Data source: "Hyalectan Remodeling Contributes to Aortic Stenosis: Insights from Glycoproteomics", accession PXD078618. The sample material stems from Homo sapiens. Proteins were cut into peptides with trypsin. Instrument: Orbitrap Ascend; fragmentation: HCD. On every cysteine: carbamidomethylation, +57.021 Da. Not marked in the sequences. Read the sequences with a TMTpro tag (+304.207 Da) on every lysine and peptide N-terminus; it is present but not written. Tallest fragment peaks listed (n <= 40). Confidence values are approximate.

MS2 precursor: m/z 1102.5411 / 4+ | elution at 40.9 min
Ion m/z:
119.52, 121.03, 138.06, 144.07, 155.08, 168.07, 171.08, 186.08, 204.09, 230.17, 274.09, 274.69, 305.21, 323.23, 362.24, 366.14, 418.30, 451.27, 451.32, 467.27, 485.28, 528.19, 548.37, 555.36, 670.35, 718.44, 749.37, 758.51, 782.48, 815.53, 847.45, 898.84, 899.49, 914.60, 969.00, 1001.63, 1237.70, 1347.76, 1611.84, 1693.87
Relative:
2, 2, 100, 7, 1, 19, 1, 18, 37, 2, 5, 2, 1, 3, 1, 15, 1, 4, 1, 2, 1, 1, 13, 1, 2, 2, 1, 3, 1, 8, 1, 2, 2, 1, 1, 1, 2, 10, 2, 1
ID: no peptide assigned
Precursor neutral mass: 4406.135 Da